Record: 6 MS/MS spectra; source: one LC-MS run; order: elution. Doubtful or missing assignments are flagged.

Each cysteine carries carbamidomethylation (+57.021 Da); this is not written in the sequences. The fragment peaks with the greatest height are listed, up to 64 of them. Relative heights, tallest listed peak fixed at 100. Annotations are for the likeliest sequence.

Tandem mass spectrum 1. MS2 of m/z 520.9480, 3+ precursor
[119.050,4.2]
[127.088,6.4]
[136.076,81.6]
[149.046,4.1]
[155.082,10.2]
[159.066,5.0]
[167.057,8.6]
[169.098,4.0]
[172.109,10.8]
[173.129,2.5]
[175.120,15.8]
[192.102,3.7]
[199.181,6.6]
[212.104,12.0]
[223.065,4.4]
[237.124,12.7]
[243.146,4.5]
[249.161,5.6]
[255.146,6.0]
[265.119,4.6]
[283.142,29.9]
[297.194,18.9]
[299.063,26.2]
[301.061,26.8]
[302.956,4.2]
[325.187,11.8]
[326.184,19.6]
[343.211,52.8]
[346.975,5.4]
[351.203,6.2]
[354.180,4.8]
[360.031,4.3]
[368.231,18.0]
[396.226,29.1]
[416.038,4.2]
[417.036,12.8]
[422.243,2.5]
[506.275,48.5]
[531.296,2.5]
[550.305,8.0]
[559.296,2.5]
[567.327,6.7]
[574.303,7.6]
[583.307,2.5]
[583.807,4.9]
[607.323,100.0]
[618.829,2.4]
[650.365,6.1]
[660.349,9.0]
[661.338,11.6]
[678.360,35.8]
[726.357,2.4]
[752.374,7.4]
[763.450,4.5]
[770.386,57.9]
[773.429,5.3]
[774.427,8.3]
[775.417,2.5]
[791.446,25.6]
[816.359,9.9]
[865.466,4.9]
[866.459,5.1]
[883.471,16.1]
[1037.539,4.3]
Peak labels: 175.120 is y1 +R, 343.211 is y3 +PA, 172.109 is y3++, 506.275 is y4 +Y, 607.323 is y5 +T, 770.386 is y6 +Y, 883.471 is y7 +L, 583.307 is y10++ +PGQ, 618.829 is y11++ +A, 155.082 is b2 +GP, 212.104 is b3 +G, 325.187 is b4 +L, 396.226 is b5 +A, 550.305 is b7 +PG, 678.360 is b8 +Q, 791.446 is b9 +L, 326.184 is y3-NH3, 752.374 is y6-H2O, 865.466 is y7-H2O, 574.303 is y10-H2O++, 660.349 is b8-H2O, 661.338 is b8-NH3, 773.429 is b9-H2O, 1037.539 is b11-H2O, 127.088 is a2, 297.194 is a4, 368.231 is a5, 650.365 is a8, 763.450 is a9, 169.098 is internal AP, 237.124 is internal YT-CO, 265.119 is internal YT, 283.142 is internal PGQ, 354.180 is internal APGQ, 136.076 is imm. Y
Candidate: GPGLAPGQLYTYPAR, fair; else GPGLAPGQIYTYPAR, speculative
Mass alone cannot separate the I and L versions.

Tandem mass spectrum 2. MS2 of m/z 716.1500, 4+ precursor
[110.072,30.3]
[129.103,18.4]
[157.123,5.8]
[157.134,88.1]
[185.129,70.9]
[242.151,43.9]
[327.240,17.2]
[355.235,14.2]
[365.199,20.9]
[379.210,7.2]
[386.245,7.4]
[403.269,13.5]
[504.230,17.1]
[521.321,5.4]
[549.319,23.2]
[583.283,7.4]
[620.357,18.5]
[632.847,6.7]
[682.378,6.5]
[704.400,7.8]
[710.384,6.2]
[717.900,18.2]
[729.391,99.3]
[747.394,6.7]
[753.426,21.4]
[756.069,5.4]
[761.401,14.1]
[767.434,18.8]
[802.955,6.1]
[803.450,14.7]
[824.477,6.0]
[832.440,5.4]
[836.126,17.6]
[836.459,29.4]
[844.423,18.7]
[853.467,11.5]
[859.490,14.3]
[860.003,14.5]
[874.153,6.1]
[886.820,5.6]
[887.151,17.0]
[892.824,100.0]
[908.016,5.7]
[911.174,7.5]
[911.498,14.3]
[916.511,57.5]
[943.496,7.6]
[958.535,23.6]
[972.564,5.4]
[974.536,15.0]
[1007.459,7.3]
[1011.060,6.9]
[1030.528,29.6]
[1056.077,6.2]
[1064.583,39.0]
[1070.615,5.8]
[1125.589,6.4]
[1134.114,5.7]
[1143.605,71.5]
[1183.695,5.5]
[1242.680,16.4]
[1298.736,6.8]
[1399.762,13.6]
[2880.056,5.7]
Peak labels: 403.269 is y3 +QKK, 729.391 is y6 +PND, 365.199 is y6++, 844.423 is y7 +D, 943.496 is y8 +V, 1030.528 is y9 +S, 1143.605 is y10 +I, 1242.680 is y11 +V, 747.394 is y13++ +NH, 853.467 is y15++ +VI, 958.535 is y17++ +PI, 1064.583 is y19++ +PD, 836.126 is y22+++ +LQH, 892.824 is y24+++ +GL, 916.511 is y25+++ +A, 185.129 is b2 +LA, 242.151 is b3 +G, 355.235 is b4 +L, 859.490 is b16++, 129.103 is y1-H2O, 386.245 is y3-NH3, 1125.589 is y10-H2O, 1056.077 is y19-NH3++, 157.134 is a2, 327.240 is a4, 379.210 is internal LQH, 583.283 is internal PNDQK, 110.072 is imm. H, 836.459 is y22+++ isotope
Candidate: LAGLLQHPDPIVINHVISVDPNDQKK picked at isotope +1, fair; else LAGLLQ[Deamidated]HPDPIVINHVISVDPNDQKK, speculative
A deamidated peptide is hard to tell from a heavier isotope of the unmodified one.

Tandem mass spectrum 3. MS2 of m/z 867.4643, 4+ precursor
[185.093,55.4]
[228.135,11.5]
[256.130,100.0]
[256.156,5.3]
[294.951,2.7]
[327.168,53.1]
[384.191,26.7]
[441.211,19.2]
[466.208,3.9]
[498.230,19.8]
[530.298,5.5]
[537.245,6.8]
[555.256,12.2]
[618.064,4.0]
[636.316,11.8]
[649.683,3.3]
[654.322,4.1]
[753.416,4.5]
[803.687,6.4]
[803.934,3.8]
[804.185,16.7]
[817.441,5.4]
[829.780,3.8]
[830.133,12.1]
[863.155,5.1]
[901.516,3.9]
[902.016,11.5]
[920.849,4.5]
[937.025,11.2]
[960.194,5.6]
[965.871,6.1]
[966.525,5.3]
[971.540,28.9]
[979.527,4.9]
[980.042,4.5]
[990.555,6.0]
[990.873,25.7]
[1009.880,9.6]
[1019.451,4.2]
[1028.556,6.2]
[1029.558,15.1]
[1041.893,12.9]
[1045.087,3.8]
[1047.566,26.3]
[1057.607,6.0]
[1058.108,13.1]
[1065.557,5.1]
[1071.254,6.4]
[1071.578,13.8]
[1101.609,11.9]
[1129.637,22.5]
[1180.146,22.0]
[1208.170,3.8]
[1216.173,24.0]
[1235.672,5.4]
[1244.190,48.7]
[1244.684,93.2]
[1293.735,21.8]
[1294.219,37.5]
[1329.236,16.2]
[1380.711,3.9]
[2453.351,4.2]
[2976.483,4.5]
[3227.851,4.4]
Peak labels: 530.298 is y6, 901.516 is y18++, 937.025 is y19++ +A, 1057.607 is y22++ +GIA, 1129.637 is y24++ +GS, 753.416 is y24+++, 1180.146 is y25++ +T, 1244.190 is y27++ +GA, 829.780 is y27+++, 1293.735 is y28++ +V, 1329.236 is y29++ +A, 971.540 is y32+++ +PGT, 990.555 is y33+++ +G, 1028.556 is y35+++ +GG, 1047.566 is y36+++ +G, 1071.254 is y37+++ +A, 803.687 is y37++++, 185.093 is b2 +[Acetyl]-AA, 256.130 is b3 +A, 327.168 is b4 +A, 384.191 is b5 +G, 441.211 is b6 +G, 498.230 is b7 +G, 555.256 is b8 +G, 1235.672 is y27-NH3++, 537.245 is b8-H2O, 2976.483 is b35-H2O, 228.135 is a3, 803.934 is y37++++ isotope, 1058.108 is y22++ isotope, 1244.684 is y27++ isotope
Candidate: [Acetyl]-AAAAGGGGPGTAVGATGSGIAAAAAGLAVYRRKDGGPATK, good
Bond coverage: 16 of 39

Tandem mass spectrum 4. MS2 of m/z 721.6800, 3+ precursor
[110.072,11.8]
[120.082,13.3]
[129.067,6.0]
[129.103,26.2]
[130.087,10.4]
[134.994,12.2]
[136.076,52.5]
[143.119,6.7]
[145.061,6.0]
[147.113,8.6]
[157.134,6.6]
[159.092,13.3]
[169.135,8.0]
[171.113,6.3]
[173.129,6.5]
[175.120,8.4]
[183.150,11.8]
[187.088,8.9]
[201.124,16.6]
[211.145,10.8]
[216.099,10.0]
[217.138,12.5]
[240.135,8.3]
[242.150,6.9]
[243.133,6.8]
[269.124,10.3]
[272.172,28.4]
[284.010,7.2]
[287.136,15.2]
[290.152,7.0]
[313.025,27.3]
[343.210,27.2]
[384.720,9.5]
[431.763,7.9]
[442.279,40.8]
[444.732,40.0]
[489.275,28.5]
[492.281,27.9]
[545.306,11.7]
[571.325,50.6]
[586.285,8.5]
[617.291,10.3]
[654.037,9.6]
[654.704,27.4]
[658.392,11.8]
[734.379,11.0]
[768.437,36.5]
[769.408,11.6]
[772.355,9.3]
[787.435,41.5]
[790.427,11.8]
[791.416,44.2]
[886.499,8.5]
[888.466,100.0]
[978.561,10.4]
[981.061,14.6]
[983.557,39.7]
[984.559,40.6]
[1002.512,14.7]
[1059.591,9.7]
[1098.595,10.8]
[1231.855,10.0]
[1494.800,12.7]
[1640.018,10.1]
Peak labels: 175.120 is y1 +R, 272.172 is y2 +P, 343.210 is y3 +A, 442.279 is y4 +V, 571.325 is y5 +E, 734.379 is y6 +Y, 791.416 is y7 +G, 888.466 is y8 +P, 444.732 is y8++, 1002.512 is y9 +N, 287.136 is b3 +ASQ, 586.285 is b6 +LDA, 772.355 is b7 +W, 269.124 is b3-H2O, 143.119 is internal VA-CO, 171.113 is internal VA, 216.099 is internal SQ, 242.150 is internal QL, 243.133 is internal LE, 617.291 is internal PGYEVA, 136.076 is imm. Y, 159.092 is imm. W
Candidate: ASQLDAWLEM[Oxidation]NPGYEVAPR, firm
Bond coverage: 12 of 18

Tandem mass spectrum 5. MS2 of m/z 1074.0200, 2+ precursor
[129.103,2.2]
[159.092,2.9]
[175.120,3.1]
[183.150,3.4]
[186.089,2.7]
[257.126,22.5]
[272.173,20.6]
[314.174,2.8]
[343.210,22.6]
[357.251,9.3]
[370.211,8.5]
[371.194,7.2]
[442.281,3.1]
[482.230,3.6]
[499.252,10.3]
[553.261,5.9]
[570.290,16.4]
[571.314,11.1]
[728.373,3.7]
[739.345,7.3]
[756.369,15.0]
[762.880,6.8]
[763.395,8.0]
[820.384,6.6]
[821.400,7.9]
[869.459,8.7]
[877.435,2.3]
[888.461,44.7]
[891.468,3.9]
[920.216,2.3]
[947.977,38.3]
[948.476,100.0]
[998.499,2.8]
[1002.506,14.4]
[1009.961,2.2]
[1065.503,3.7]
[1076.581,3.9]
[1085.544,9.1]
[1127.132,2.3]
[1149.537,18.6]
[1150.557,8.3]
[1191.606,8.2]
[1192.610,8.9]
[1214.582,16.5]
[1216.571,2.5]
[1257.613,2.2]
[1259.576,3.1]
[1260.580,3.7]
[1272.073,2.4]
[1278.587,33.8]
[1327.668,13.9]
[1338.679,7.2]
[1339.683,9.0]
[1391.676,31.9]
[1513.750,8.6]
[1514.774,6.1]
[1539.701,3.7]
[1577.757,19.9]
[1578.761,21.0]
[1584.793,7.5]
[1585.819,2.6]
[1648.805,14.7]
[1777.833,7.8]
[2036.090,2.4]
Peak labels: 175.120 is y1 +R, 272.173 is y2 +P, 343.210 is y3 +A, 442.281 is y4 +V, 888.461 is y8, 1002.506 is y9 +N, 1149.537 is y10 +M[Oxidation], 1278.587 is y11 +E, 1391.676 is y12 +L, 1577.757 is y13 +W, 1648.805 is y14 +A, 1777.833 is y15 +E, 257.126 is b3 +AGQ, 370.211 is b4 +L, 499.252 is b5 +E, 570.290 is b6 +A, 756.369 is b7 +W, 869.459 is b8 +L, 998.499 is b9 +E, 1259.576 is b11 +M[Oxidation]N, 1085.544 is y10-CH4SO, 1214.582 is y11-CH4SO, 1260.580 is y11-H2O, 1327.668 is y12-CH4SO, 1513.750 is y13-CH4SO, 1584.793 is y14-CH4SO, 482.230 is b5-NH3, 553.261 is b6-NH3, 739.345 is b7-NH3, 728.373 is a7, 1065.503 is precursor-NH3++, 186.089 is internal GQ, 314.174 is internal LEA, 371.194 is internal QLE, 159.092 is imm. W, 1578.761 is y13 isotope
Candidate: AGQLEAWLEM[Oxidation]NPGYEVAPR, firm
Bond coverage: 13 of 18

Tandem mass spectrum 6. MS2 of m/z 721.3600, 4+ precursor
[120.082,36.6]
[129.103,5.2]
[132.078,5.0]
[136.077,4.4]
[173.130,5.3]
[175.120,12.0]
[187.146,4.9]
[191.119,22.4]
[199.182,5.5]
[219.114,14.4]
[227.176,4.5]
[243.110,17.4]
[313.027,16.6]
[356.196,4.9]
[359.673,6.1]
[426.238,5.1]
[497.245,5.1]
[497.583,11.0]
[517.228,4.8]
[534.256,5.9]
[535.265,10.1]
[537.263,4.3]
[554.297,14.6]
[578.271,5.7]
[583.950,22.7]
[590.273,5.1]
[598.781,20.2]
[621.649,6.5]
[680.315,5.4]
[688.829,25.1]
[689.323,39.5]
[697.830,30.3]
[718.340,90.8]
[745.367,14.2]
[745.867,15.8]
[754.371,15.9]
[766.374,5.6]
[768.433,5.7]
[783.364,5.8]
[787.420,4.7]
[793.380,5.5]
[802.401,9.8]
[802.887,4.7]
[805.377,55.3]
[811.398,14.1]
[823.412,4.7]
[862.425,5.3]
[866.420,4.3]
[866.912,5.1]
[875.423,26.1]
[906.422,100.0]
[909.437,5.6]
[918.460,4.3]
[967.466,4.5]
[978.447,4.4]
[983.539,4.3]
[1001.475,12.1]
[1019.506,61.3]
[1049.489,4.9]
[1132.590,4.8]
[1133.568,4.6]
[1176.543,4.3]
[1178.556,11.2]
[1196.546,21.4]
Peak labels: 175.120 is y1 +R, 534.256 is y4 +PMM, 718.340 is y6 +PS, 359.673 is y6++, 805.377 is y7 +S, 906.422 is y8 +T, 1019.506 is y9 +L, 1132.590 is y10 +L, 219.114 is b2 +FA, 783.364 is b7, 1196.546 is b12, 598.781 is b12++, 697.830 is b14++ +PT, 754.371 is b15++ +L, 811.398 is b16++ +N, 875.423 is b17++ +Q, 517.228 is y4-NH3, 590.273 is b12-NH3++, 688.829 is b14-H2O++, 689.323 is b14-NH3++, 745.367 is b15-H2O++, 745.867 is b15-NH3++, 802.887 is b16-NH3++, 866.420 is b17-H2O++, 866.912 is b17-NH3++, 191.119 is a2, 199.182 is internal LL-CO, 227.176 is internal LL, 243.110 is internal QN, 356.196 is internal LNQ, 426.238 is internal PTLN, 554.297 is internal PTLNQ, 120.082 is imm. F
Candidate: FAGQNQHPSGATPTLNQLLTSPSPMMR picked at isotope +1, fair; else FAGQNQHPSGATPTLNQ[Deamidated]LLTSPSPMMR, speculative

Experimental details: This sample is of Homo sapiens origin. Peptides were produced with trypsin as the protease. The fragments were produced by HCD.